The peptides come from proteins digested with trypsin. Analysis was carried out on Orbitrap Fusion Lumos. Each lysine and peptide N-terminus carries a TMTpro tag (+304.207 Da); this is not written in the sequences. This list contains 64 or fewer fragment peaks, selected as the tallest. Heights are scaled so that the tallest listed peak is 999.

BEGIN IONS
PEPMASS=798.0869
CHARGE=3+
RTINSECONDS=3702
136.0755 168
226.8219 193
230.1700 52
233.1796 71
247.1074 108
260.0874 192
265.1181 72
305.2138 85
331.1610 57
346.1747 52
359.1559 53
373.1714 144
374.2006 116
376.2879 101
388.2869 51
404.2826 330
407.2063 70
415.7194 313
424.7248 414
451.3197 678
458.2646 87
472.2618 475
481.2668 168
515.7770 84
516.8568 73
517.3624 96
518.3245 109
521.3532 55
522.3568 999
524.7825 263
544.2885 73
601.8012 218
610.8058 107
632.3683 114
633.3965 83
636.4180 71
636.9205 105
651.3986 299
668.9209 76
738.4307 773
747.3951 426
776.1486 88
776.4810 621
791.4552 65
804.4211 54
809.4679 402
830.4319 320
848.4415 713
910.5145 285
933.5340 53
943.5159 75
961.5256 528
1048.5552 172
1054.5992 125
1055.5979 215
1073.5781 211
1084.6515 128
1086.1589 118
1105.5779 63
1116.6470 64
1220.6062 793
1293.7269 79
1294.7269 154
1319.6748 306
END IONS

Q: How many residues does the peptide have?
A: Peptide length = 17 residues.

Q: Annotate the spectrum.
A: 451.3197 y1 | 522.3568 y2 | 651.3986 y3 | 738.4307 y4 | 809.4679 y5 | 910.5145 y6 | 1073.5781 y7 | 404.2826 b1 | 518.3245 b2 | 632.3683 b3 | 747.3951 b4 | 848.4415 b5 | 961.5256 b6 | 1048.5552 b7 | 1105.5779 b8 | 1220.6062 b9 | 1319.6748 b10 | 791.4552 y5-H2O | 830.4319 b5-H2O | 943.5159 b6-H2O | 376.2879 a1 | 933.5340 a6 | 247.1074 internal YT-H2O | 260.0874 internal SGD | 265.1181 internal YT | 359.1559 internal SGDV | 373.1714 internal LSGD | 136.0755 imm(Y) | 305.2138 tag ion

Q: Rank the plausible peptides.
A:
1. VNNDTLSGDVYTASEAK	0.99

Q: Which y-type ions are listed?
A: y1, y2, y3, y4, y5, y6 and y7.

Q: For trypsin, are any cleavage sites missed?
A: None present.

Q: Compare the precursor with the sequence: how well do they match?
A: The theoretical m/z is 798.0878, which gives an error of -1.1 ppm.

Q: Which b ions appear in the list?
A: b1, b2, b3, b4, b5, b6, b7, b8, b9 and b10.